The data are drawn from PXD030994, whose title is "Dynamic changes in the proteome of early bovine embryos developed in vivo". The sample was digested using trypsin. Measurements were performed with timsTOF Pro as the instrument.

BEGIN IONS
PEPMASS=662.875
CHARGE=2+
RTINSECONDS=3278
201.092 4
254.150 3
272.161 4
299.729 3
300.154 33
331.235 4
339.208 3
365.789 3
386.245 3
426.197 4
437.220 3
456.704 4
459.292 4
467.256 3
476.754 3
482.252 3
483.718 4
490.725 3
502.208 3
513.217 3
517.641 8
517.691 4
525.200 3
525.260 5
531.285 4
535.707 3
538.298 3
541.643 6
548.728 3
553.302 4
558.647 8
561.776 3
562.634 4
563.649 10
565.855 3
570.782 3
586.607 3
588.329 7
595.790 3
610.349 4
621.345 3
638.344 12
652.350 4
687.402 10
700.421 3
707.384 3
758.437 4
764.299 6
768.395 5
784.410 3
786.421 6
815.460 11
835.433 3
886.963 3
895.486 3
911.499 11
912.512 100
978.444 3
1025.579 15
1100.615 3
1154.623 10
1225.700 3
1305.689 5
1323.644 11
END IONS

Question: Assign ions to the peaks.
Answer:
ion	m/z
y4	459.29
y5 +E	588.33
y6 +V	687.40
y7 +A	758.44
y8 +G	815.46
y9 +P	912.51
y10 +L	1025.58
y11 +E	1154.62
y12 +A	1225.70
b3 +VAE	300.15
b7	638.34
y9-NH3	895.49
a3	272.16
a7	610.35

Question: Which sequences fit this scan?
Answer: VAELPGAVEALQK (prob. 0.99)

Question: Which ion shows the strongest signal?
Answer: Identity of m/z 912.512: y9 - the last 9 residues (PGAVEALQK), charge 1+.

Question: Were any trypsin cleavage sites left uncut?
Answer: No missed sites.